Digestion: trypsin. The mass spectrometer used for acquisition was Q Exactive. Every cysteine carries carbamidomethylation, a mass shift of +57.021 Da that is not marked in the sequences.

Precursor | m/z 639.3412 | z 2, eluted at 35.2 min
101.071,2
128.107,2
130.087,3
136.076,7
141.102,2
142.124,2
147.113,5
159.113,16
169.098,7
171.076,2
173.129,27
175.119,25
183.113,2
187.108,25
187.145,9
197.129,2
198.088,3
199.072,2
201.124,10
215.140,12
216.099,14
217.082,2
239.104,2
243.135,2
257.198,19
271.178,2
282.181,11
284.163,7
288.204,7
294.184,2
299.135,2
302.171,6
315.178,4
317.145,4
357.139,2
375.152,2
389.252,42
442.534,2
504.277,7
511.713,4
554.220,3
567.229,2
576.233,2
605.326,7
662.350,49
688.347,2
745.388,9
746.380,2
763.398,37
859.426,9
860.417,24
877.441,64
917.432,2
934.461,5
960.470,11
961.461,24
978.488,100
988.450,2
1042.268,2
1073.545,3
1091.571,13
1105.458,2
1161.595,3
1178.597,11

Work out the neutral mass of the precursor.
1276.668 Da [(m/z − 1.00728) × 2].

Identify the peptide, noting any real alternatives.
1) VSITNTGTDTLR [0.99]

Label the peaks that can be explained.
y_1 175.119; y_2 288.204; y_3 389.252; y_4 504.277; y_5 605.326; y_6 662.350; y_7 763.398; y_8 877.441; y_9 978.488; y_10 1091.571; y_11 1178.597; b_2 187.108; y_2-NH3 271.178; y_7-H2O 745.388; y_8-H2O 859.426; y_8-NH3 860.417; y_9-H2O 960.470; y_9-NH3 961.461; b_2-H2O 169.098; b_3-H2O 282.181; a_2 159.113; internal SI-CO 173.129; internal SI-H2O 183.113; internal IT-CO 187.145; internal IT-H2O 197.129; internal TN-H2O 198.088; internal TD-H2O 199.072; internal SI 201.124; internal IT 215.140; internal TN 216.099; internal TD 217.082; internal SIT-H2O 284.163; internal TNT-H2O 299.135; internal SIT 302.171; internal TNT 317.145; internal TGTD 375.152

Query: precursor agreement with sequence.
Calculation gives m/z 639.3384, hence an error of +4.3 ppm.

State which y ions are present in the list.
y1, y2, y3, y4, y5, y6, y7, y8, y9, y10 and y11.

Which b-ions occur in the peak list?
b2.